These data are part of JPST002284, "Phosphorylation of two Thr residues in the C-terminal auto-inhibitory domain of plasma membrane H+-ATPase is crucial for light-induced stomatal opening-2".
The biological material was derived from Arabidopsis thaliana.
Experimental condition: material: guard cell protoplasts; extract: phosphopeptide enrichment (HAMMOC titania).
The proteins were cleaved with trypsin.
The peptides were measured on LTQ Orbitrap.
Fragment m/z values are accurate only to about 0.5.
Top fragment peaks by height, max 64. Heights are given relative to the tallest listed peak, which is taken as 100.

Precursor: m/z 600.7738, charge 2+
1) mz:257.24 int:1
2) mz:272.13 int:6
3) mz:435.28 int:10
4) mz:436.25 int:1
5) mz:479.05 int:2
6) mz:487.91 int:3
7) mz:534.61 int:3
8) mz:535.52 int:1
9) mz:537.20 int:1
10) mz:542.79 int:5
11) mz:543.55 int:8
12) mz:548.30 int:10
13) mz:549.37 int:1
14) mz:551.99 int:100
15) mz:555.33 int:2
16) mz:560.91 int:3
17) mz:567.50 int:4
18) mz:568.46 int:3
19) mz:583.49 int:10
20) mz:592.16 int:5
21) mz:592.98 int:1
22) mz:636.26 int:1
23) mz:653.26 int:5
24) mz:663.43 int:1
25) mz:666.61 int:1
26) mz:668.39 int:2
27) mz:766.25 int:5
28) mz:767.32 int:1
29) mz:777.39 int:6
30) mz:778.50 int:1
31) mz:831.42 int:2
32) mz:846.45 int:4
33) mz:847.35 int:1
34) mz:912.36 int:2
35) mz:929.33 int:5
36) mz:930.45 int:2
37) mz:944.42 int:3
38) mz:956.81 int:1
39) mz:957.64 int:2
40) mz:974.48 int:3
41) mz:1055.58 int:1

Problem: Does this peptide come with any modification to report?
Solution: Yes - phosphorylation on S3.

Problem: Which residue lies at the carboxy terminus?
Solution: It is arginine (R).

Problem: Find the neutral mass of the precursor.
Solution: 1199.533 Da, obtained as 2 × (m/z − 1.00728).

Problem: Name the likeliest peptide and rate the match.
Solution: KQS[Phospho]NDIYPR
Confidence: 0.99

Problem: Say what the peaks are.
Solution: 551.99 -> prec-H3PO4++ | 548.30 -> y4+ | 435.28 -> y3+ | 272.13 -> y2+ | 777.39 -> y6+ | 929.33 -> b7+ | 653.26 -> b5+ | 766.25 -> b6+ | 846.45 -> y7-H3PO4+ | 487.91 -> y8-H3PO4++ | 974.48 -> y8-H3PO4+ | 944.42 -> y7+ | 555.33 -> b5-H3PO4+ | 930.45 -> b7+ iso1 | 668.39 -> b6-H3PO4+ | 831.42 -> b7-H3PO4+ | 549.37 -> y4+ iso1 | 436.25 -> y3+ iso1 | 767.32 -> b6+ iso1 | 778.50 -> y6+ iso1 | 847.35 -> y7-H3PO4+ iso1

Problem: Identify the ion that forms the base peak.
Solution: The annotation at m/z 551.99 is prec-H3PO4++, which stands for the whole peptide after loss of phosphoric acid.

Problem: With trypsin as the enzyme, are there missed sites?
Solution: The number of missed sites is 1: after K1.

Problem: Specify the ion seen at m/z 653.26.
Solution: At m/z 653.26: b5+, corresponding to the first 5 residues (KQSND), charge 1+.